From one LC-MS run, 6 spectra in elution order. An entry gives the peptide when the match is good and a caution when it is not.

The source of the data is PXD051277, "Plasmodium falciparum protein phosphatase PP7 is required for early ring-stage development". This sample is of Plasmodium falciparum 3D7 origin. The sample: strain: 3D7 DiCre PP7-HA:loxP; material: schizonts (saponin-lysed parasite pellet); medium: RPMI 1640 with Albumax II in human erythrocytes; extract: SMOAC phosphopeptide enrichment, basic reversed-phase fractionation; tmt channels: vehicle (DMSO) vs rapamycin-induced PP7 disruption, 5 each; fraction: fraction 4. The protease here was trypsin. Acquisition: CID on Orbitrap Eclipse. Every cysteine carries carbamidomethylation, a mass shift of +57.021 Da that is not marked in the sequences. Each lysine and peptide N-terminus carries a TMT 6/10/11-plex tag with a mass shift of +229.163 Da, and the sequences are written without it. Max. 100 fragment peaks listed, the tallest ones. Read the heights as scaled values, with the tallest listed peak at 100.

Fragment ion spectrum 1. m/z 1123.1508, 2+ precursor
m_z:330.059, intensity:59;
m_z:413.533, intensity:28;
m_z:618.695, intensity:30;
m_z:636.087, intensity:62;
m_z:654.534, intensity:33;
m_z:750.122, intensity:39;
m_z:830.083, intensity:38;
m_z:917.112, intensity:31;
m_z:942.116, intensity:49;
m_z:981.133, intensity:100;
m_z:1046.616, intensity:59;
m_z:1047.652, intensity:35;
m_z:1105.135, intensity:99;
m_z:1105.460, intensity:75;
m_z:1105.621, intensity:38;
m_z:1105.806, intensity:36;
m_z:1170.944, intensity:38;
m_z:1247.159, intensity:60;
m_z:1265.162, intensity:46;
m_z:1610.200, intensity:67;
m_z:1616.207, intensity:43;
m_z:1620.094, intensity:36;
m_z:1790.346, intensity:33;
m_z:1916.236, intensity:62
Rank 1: EDTKHEKENAK
Probability: 0.60
Other candidates: -
Identified fragments:
y5+	1047.652

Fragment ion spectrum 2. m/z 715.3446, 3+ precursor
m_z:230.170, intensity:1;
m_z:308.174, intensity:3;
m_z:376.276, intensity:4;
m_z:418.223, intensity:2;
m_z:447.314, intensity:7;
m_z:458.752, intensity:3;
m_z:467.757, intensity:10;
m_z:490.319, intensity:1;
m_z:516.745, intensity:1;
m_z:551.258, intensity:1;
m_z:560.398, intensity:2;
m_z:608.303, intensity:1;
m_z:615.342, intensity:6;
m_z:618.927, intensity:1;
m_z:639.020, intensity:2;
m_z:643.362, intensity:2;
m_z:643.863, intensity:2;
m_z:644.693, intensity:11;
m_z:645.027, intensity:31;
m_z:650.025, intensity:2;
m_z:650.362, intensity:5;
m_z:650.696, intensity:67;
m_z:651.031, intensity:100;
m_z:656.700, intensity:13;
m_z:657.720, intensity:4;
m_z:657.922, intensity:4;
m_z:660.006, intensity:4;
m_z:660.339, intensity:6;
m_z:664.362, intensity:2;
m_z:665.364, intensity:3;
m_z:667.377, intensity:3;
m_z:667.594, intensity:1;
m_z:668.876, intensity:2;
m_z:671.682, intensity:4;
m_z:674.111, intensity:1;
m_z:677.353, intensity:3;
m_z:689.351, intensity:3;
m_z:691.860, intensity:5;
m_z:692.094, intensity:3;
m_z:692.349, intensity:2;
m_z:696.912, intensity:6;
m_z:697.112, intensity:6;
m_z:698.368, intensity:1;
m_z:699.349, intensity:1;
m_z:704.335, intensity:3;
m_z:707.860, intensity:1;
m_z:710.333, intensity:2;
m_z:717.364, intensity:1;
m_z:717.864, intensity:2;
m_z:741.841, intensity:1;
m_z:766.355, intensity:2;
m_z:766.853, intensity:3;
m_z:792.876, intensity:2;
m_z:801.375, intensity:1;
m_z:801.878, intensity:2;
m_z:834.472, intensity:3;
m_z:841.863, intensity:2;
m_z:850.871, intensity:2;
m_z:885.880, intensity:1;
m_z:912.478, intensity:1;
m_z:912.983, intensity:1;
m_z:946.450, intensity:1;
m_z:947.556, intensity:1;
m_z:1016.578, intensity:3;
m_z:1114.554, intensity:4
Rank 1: unassigned

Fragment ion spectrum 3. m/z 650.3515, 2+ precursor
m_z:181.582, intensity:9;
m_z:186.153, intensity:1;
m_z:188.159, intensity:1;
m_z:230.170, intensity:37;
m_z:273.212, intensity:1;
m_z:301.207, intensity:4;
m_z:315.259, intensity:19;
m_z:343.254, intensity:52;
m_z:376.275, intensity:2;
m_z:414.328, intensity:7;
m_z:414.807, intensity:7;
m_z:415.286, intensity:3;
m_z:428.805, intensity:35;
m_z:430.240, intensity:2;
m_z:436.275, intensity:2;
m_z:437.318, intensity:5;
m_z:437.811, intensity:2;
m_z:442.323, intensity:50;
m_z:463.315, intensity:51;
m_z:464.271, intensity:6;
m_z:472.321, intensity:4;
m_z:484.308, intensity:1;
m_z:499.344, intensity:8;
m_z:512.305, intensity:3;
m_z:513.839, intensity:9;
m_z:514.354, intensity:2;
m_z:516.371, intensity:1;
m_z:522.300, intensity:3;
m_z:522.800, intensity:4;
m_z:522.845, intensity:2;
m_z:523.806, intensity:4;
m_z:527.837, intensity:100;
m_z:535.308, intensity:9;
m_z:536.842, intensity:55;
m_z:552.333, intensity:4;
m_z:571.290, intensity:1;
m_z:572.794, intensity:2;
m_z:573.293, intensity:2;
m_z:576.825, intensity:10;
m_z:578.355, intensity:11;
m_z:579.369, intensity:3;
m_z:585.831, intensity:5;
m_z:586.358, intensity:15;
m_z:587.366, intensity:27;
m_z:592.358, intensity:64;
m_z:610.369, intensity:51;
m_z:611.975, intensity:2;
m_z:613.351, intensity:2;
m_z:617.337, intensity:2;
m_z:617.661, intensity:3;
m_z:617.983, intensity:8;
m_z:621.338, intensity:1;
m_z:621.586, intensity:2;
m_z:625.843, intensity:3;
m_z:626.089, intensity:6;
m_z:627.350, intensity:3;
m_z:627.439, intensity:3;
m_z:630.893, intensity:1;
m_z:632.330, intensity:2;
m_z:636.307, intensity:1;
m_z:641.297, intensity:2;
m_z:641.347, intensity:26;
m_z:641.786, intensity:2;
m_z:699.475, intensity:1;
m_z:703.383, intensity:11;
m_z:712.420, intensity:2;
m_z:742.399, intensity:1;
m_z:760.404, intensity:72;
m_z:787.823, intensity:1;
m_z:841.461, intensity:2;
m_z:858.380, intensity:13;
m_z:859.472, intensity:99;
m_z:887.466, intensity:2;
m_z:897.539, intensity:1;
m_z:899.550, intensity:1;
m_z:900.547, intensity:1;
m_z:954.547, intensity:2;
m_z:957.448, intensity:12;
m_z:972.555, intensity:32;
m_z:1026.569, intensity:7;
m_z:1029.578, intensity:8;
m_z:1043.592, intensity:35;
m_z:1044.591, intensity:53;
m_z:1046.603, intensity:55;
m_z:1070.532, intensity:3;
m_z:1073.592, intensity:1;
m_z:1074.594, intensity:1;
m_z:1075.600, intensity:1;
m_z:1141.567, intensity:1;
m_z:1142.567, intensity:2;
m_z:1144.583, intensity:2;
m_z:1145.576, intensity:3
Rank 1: LVGKS(ph)EE
Probability: 0.85
Other candidates: -
Identified fragments:
y5+	858.380
y6+	957.448
b1+	343.254
b2+	442.323
b3+	499.344
b4++	428.805
b5++	512.305
b6++	576.825
y4-H3PO4+	703.383
y5-H3PO4+	760.404
y6-H3PO4+	859.472
y6-H3PO4++	430.240
b5-H3PO4++	463.315
b6-H3PO4++	527.837
a1+	315.259
a2+	414.328
prec-H2O++	641.347
int GK	415.286
int VGK	514.354
intact tag	230.170

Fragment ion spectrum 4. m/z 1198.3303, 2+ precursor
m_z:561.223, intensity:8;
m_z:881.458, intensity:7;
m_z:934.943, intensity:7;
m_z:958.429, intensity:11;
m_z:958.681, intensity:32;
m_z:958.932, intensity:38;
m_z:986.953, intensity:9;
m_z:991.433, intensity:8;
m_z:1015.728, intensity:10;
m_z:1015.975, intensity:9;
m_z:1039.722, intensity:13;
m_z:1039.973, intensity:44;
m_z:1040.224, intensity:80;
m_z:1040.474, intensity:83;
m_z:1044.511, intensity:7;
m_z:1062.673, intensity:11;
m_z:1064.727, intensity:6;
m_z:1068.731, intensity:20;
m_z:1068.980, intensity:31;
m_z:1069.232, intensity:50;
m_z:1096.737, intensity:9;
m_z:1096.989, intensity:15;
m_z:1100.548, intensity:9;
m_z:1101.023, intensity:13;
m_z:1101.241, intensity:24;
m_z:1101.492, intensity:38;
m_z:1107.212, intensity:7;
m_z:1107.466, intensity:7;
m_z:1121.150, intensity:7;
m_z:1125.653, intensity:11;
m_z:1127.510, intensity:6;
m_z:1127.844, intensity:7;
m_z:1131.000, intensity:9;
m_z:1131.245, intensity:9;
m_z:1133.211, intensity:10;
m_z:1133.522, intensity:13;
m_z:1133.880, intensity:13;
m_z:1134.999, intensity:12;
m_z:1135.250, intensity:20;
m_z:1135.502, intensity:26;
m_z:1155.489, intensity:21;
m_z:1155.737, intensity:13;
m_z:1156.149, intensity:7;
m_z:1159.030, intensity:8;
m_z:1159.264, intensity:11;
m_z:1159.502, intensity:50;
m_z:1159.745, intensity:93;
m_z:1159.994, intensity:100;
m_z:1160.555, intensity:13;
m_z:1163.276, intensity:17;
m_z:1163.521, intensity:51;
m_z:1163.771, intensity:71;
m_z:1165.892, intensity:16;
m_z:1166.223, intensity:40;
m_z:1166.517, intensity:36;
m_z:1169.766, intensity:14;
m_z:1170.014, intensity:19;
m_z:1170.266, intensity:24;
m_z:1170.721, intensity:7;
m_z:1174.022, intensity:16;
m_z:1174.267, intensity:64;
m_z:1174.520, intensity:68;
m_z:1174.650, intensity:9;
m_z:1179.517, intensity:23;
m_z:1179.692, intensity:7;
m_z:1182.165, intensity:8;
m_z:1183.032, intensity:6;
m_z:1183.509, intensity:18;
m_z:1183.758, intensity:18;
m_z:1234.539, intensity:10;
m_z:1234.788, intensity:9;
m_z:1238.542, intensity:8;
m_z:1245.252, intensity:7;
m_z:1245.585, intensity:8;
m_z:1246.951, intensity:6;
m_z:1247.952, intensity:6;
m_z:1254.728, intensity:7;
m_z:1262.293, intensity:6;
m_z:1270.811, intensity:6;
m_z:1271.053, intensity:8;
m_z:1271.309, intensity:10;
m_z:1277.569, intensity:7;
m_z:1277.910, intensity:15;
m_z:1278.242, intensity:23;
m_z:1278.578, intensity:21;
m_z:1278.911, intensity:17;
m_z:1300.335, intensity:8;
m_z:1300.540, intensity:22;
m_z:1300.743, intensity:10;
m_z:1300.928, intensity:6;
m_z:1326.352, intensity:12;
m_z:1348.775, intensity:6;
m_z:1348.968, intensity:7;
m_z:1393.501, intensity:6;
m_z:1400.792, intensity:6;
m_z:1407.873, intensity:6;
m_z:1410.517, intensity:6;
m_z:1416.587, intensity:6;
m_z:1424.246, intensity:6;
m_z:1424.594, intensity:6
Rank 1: none found

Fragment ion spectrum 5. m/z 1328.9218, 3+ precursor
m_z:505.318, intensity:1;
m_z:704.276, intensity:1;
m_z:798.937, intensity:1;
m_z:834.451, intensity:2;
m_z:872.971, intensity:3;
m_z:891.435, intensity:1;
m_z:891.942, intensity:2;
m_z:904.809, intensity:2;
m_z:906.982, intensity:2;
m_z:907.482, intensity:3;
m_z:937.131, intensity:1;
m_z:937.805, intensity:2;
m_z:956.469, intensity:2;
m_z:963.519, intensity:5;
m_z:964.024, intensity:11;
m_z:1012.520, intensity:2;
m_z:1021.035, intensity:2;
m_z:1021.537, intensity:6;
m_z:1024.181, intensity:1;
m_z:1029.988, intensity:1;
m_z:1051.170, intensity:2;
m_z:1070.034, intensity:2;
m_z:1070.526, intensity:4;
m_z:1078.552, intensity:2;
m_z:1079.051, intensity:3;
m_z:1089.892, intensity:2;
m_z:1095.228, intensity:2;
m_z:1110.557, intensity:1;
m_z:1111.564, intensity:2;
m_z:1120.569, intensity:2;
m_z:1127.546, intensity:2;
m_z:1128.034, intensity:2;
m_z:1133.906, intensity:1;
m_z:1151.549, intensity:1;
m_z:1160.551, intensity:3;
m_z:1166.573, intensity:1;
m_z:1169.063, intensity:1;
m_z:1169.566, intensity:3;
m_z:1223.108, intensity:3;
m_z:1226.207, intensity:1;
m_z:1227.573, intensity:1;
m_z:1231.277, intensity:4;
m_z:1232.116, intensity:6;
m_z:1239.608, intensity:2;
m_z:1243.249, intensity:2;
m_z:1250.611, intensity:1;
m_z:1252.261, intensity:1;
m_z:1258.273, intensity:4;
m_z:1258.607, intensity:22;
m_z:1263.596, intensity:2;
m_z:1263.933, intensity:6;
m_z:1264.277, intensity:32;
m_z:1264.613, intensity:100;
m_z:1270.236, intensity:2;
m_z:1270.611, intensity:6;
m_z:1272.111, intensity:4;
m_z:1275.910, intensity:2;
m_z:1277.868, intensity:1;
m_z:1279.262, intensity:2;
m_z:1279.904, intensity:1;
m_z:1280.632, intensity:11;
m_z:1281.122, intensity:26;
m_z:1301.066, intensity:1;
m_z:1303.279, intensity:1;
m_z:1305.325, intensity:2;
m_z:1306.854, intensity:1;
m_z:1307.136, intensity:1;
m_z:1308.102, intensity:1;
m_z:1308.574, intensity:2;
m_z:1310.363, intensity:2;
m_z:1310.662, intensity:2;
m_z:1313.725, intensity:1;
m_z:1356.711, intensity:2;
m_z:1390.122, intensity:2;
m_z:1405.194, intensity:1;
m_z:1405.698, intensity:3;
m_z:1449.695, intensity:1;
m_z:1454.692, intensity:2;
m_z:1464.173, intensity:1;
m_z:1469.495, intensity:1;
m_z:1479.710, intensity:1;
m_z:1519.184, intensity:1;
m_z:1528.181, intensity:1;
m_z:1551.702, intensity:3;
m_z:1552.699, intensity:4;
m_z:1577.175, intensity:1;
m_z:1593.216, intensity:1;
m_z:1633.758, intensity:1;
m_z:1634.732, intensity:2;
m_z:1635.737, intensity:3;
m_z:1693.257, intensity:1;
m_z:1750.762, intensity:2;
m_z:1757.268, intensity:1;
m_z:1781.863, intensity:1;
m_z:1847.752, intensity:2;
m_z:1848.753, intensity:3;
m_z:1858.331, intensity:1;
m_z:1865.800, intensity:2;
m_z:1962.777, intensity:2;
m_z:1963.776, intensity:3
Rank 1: not identified

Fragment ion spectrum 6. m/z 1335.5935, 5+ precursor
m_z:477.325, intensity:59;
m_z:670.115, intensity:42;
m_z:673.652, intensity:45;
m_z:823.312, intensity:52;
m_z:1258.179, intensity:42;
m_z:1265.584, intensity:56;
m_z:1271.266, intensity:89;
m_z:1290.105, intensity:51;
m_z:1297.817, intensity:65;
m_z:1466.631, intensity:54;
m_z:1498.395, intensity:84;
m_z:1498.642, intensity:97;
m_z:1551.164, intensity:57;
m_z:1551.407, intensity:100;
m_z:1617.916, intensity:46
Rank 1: unidentified